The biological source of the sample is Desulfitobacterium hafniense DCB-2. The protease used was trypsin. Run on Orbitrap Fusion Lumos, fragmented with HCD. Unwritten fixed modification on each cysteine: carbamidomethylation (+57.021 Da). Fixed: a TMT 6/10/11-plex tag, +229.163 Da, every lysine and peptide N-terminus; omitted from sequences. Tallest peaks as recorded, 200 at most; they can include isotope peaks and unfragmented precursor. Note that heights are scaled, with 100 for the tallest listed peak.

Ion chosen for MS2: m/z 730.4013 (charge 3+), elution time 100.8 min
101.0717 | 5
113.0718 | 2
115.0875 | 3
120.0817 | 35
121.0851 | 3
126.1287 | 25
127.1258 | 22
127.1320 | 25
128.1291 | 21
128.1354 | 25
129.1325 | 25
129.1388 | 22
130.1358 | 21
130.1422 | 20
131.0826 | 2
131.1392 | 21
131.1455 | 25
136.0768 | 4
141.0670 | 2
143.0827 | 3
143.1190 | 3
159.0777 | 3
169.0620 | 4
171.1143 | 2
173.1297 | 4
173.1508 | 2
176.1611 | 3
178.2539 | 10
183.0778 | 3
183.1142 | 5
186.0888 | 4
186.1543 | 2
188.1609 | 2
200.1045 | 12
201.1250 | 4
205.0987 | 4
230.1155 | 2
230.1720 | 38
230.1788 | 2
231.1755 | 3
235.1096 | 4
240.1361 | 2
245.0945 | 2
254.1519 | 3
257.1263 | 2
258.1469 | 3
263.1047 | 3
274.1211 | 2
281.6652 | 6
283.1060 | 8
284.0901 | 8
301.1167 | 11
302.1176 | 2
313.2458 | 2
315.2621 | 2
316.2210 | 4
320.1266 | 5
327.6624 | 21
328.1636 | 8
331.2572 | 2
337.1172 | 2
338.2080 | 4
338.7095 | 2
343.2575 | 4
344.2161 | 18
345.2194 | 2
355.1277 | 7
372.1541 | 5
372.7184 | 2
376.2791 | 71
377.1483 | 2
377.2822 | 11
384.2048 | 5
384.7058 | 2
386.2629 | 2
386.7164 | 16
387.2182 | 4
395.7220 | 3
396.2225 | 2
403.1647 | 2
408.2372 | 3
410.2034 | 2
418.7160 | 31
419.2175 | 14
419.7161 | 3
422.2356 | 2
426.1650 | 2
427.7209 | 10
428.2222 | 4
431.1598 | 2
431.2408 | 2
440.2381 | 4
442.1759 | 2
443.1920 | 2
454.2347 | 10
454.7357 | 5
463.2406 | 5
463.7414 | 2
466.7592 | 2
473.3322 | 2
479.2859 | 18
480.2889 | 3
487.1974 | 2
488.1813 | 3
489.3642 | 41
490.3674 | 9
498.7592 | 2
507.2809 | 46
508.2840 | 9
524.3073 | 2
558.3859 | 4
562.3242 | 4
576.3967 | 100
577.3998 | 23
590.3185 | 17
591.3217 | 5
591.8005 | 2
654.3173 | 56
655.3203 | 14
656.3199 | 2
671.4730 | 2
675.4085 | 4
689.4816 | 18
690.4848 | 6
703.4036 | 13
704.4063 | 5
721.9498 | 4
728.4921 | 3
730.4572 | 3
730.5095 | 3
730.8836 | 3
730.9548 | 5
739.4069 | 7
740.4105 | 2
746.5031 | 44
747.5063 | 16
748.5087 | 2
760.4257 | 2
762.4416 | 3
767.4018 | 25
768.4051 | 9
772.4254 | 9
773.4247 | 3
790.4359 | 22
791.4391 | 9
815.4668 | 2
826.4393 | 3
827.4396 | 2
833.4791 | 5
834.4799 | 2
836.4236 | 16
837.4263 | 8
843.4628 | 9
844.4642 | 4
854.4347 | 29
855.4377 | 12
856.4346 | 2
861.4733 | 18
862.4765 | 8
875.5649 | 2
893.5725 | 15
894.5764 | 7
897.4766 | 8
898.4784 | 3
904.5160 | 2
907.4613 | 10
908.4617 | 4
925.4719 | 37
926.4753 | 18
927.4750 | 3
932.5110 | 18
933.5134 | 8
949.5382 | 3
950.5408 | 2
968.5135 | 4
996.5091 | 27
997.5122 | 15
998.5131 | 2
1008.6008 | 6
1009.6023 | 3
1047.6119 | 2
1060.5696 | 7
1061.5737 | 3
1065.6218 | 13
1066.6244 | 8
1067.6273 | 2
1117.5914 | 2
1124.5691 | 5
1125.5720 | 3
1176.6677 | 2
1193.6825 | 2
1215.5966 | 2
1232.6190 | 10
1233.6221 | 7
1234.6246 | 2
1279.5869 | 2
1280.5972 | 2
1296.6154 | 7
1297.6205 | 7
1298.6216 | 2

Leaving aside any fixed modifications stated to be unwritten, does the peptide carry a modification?
Yes. What should be reported: oxidation on M3.

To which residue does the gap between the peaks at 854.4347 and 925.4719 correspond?
Observed 71.0372, residue mass 71.0371, matched to alanine (A).

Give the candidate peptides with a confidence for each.
NYM(ox)LSAAQGDFGLSLK
Confidence: 0.99

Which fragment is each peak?
576.3967 (y3) | 376.2791 (y1) | 654.3173 (b3) | 507.2809 (b2) | 746.5031 (y5) | 489.3642 (y2) | 230.1720 (intact tag) | 925.4719 (b6) | 120.0817 (imm. F) | 854.4347 (b5) | 996.5091 (b7) | 128.1354 (reporter) | 127.1320 (reporter) | 767.4018 (b4) | 129.1325 (reporter) | 131.1455 (reporter) | 126.1287 (reporter) | 577.3998 (y3 iso1) | 790.4359 (b5-CH4SO) | 129.1388 (reporter) | 127.1258 (reporter) | 131.1392 (reporter) | 130.1358 (reporter) | 128.1291 (reporter) | 130.1422 (reporter) | 861.4733 (b6-CH4SO) | 926.4753 (b6 iso1) | 689.4816 (y4) | 344.2161 (b1) | 932.5110 (b7-CH4SO) | 479.2859 (a2) | 590.3185 (b3-CH4SO) | 747.5063 (y5 iso1) | 836.4236 (b5-H2O) | 997.5122 (b7 iso1) | 893.5725 (y6) | 655.3203 (b3 iso1) | 1065.6218 (y8) | 703.4036 (b4-CH4SO) | 855.4377 (b5 iso1) | 200.1045 (int(AQ)) | 301.1167 (int(QGD)) | 377.2822 (y1 iso1) | 1232.6190 (b10-CH4SO) | 907.4613 (b6-H2O) | 791.4391 (b5-CH4SO iso1) | 508.2840 (b2 iso1) | 490.3674 (y2 iso1) | 768.4051 (b4 iso1) | 1066.6244 (y8 iso1) | 328.1636 (int(AAQG)) | 897.4766 (a6) | 837.4263 (b5-H2O iso1) | 862.4765 (b6-CH4SO iso1) | 933.5134 (b7-CH4SO iso1) | 1296.6154 (b10) | 894.5764 (y6 iso1) | 1060.5696 (b8-CH4SO) | 739.4069 (a4) | 1297.6205 (b10 iso1) | 1233.6221 (b10-CH4SO iso1) | 690.4848 (y4 iso1) | 1008.6008 (y7) | 320.1266 (int(GDF)) | 591.3217 (b3-CH4SO iso1) | 183.1142 (int(LS-H2O)) | 704.4063 (b4-CH4SO iso1) | 372.1541 (int(AQGD)) | 1124.5691 (b8) | 101.0717 (imm. Q) | 201.1250 (int(LS)) | 205.0987 (int(FG)) | 235.1096 (int(DF-CO)) | 316.2210 (a1) | 908.4617 (b6-H2O iso1) | 968.5135 (a7) | 558.3859 (y3-H2O) | 186.0888 (int(QG)) | 136.0768 (imm. Y) | 173.1297 (int(LS-CO)) | 143.0827 (int(AA)) | 143.1190 (int(GL-CO)) | 927.4750 (b6 iso2) | 1125.5720 (b8 iso1) | 1061.5737 (b8-CH4SO iso1) | 263.1047 (int(DF)) | 1009.6023 (y7 iso1) | 121.0851 (imm. F iso1) | 231.1755 (intact tag iso1) | 826.4393 (a5) | 115.0875 (int(AA-CO)) | 480.2889 (a2 iso1) | 159.0777 (int(SA)) | 898.4784 (a6 iso1) | 728.4921 (y5-H2O) | 258.1469 (int(GLS)) | 302.1176 (int(QGD) iso1) | 856.4346 (b5 iso2) | 257.1263 (int(AQG)) | 1298.6216 (b10 iso2) | 377.1483 (int(GDFG)) | 1234.6246 (b10-CH4SO iso2) | 827.4396 (a5 iso1) | 1193.6825 (y9) | 740.4105 (a4 iso1) | 656.3199 (b3 iso2) | 240.1361 (int(GLS-H2O)) | 1067.6273 (y8 iso2) | 345.2194 (b1 iso1) | 748.5087 (y5 iso2) | 671.4730 (y4-H2O) | 141.0670 (int(SA-H2O)) | 230.1155 (int(SAA)) | 998.5131 (b7 iso2) | 875.5649 (y6-H2O) | 171.1143 (int(GL)) | 524.3073 (y8-H2O^2) | 1280.5972 (b10-NH3 iso1) | 1047.6119 (y8-H2O) | 131.0826 (int(SA-CO)) | 1279.5869 (b10-NH3) | 1117.5914 (b9-CH4SO)

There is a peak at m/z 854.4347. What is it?
That peak, m/z 854.4347, is b5: the first 5 residues (NYMLS), charge 1+.

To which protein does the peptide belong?
Binding-protein-dependent transport systems inner membrane component (Dhaf_3020, B8FZY2), residues 65 to 80.